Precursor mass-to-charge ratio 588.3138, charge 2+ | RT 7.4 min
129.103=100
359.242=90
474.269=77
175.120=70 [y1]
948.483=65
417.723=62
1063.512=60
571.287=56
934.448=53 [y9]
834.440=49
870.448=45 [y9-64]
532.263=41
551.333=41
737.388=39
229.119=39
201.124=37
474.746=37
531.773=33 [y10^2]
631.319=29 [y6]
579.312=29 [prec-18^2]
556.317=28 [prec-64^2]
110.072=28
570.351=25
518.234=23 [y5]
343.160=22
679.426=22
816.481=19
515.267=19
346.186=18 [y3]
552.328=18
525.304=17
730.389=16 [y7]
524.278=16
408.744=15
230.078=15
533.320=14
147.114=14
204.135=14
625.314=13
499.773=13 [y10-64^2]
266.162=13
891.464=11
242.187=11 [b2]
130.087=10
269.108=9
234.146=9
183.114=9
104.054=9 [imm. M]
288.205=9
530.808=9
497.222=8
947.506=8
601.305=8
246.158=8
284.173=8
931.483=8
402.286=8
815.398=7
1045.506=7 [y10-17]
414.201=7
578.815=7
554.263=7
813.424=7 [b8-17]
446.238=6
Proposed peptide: LKGM[+15.9949]VLGDNGR
Probability correct: 0.90
PTMs: oxidation on M4
Formula: C48H86N16O16S
Calculated mass: 1174.6128 Da
Precursor mass error: +0.2 ppm
Intensity explained: 24%
Bond coverage: 7 of 10
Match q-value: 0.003
Protein's organism: Acididesulfobacillus acetoxydans
Neutral mass: 1174.613 Da
Probable co-eluting peptide: DLMHKPGLHK (2+), giving y1 = 147.114; b2 = 229.119; y2 = 284.173; b4 = 497.222; y5 = 551.333; b5 = 625.314; y6 = 679.426

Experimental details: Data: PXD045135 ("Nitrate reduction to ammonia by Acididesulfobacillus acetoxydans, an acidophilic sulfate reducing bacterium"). organism=Acididesulfobacillus acetoxydans. Sample details: strain: DSM 29876; material: cells; medium: anoxic basal medium with glycerol and yeast extract; time: mid-exponential phase; treatment: nitrate as electron acceptor (20 mM nitrate). Enzymatic digestion was performed using trypsin. Spectra were acquired by HCD fragmentation; the instrument was Orbitrap Exploris 480.